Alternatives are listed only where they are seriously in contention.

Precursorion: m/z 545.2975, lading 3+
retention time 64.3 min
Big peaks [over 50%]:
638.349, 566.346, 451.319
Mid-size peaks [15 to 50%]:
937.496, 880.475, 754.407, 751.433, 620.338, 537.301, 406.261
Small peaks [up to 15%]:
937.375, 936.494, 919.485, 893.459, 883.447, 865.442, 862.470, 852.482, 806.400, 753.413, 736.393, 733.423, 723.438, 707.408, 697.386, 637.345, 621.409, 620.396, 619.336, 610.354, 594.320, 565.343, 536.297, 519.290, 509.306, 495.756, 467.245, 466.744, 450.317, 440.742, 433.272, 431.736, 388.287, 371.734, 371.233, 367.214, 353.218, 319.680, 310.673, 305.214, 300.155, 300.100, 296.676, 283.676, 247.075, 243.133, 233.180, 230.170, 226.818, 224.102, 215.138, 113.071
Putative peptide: [TMTpro]-TMTLEGMDK[TMTpro]
Confidence: 99%
Other possibilities: none close
Mods: a TMTpro tag on the N-terminus and a TMTpro tag on K9; Elemental formula: C57[13C]14H122N12[15N]4O22S2; Calculated monoisotopic mass: 1632.8712 Da; Precursor error: -0.3 ppm; Intensity explained: 80%; Bond coverage: 8 of 8; Protein match: DNA topoisomerase 1 (topA, Q6MP96); Species: Bdellovibrio bacteriovorus; Residues whose order the peaks leave open: none
Marked peaks: 215.138 (internal-TL), 243.133 (internal-LE), 247.075 (internal-MD), 283.676 (y2^2), 300.155 (internal-LEG), 305.214 (whole tag), 406.261 (b1), 451.319 (y1), 509.306 (a2), 519.290 (b2-H2O), 537.301 (b2), 566.346 (y2), 610.354 (a3), 620.338 (b3-H2O), 638.349 (b3), 697.386 (y3), 723.438 (a4), 733.423 (b4-H2O), 736.393 (y4-H2O), 751.433 (b4), 754.407 (y4), 852.482 (a5), 862.470 (b5-H2O), 865.442 (y5-H2O), 880.475 (b5), 883.447 (y5), 919.485 (b6-H2O), 937.496 (b6)

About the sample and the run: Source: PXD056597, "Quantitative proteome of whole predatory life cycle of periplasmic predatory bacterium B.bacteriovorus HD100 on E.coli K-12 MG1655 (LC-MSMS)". The sample was obtained from Bdellovibrio bacteriovorus HD100. Sample details: strain: HD100 and K-12 MG1655; material: cell pellet; genotype: wild type; medium: Ca/HEPES buffer. Proteins were proteolysed with trypsin. The instrument in this experiment was Orbitrap Fusion Lumos.